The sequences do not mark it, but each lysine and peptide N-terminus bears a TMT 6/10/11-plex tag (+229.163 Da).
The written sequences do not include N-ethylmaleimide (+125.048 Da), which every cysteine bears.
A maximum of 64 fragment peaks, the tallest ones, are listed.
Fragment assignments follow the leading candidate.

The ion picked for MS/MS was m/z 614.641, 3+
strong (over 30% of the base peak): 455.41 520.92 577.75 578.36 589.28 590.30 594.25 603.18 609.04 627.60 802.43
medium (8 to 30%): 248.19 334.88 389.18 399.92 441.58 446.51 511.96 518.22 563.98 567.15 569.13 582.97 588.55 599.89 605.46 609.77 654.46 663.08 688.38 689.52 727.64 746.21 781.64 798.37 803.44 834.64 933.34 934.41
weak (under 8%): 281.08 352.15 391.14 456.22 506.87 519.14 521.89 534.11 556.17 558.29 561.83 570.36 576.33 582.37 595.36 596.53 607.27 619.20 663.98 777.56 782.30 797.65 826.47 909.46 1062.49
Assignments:
y3 389.18
y4 518.22
y5 589.28
y6 688.38
y7 802.43
y8 933.34
b4++ 334.88
b5++ 391.14
b6 909.46
b6++ 455.41
b7++ 520.92
b8++ 577.75
b9++ 627.60
b10++ 663.08
b11++ 727.64
b13++ 834.64
b7-H2O++ 511.96
y4 13C 519.14
y6 13C 689.52
y7 13C 803.44
Assignment: DHAS(+27.99)IQMNVAEVDR - good, 85%; else another sequence or form - speculative, 15%
Molecular formula: C73[13C]4H125N22[15N]O27S
Matched intensity: 47%
Backbone bonds with an ion: 9 of 13
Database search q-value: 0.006

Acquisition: The sample derives from Mus musculus. Protease used: trypsin. The instrument in this experiment was LTQ Orbitrap Velos; ions were fragmented by CID. Fragment masses are of low resolution, good to about 0.5 m/z.